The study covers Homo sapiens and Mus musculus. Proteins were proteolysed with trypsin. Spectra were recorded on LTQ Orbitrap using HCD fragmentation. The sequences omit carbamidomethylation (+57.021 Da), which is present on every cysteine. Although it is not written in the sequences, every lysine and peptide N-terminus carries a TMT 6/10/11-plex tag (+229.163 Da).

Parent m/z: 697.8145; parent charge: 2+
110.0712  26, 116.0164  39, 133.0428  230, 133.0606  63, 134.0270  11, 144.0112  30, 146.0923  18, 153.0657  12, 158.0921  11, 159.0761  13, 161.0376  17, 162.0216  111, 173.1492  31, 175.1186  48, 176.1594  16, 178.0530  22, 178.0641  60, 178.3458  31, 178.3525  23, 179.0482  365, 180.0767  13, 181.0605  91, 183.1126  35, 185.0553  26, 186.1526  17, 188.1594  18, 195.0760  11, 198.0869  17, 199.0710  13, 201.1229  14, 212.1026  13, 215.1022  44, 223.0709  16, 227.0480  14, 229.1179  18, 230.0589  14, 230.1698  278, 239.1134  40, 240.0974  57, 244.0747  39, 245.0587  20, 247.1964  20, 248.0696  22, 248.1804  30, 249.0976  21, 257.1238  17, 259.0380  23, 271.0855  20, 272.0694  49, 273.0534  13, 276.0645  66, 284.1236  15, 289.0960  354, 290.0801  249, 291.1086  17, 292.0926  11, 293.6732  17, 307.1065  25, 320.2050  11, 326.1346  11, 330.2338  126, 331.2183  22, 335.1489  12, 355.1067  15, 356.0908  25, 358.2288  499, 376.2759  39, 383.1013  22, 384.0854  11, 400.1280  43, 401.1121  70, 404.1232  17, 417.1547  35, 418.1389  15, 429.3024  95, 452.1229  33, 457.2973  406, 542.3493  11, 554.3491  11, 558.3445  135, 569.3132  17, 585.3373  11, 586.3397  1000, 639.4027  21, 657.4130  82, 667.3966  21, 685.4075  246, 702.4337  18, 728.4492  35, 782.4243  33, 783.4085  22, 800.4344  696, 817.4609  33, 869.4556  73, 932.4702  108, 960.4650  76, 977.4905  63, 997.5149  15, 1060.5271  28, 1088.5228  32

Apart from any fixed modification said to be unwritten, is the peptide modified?
No modifications to list.

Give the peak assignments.
y1 +C = 179.0482; y2 +Q = 307.1065; b1 +Q = 358.2288; b2 +V = 457.2973; b3 +E = 586.3397; b4 +V = 685.4075; b5 +D = 800.4344; b6 +C = 960.4650; b7 +Q = 1088.5228; y1-H2O = 161.0376; y2-H2O = 289.0960; y2-NH3 = 290.0801; y3-H2O = 417.1547; y3-NH3 = 418.1389; b3-NH3 = 569.3132; b4-H2O = 667.3966; b5-H2O = 782.4243; b5-NH3 = 783.4085; a1 = 330.2338; a2 = 429.3024; a3 = 558.3445; a4 = 657.4130; a6 = 932.4702; a7 = 1060.5271; int(VE-CO) = 201.1229; int(VD) = 215.1022; int(VE) = 229.1179; int(DC-CO) = 248.0696; int(QQ) = 257.1238; int(DC) = 276.0645; int(DCQ) = 404.1232; imm C(cam) = 133.0428; cleaved tag = 230.1698

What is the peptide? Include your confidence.
QVEVDCQQC
Estimated probability: 99%

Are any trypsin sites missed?
It has none.

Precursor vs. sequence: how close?
The expected m/z is 697.8157, making the error -1.8 ppm.

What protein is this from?
Ras-related protein Rap-1A (RAP1A, P62834, Homo sapiens), residues 43 to 51; it is shared, with other genes numbering 2.

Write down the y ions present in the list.
y1 and y2.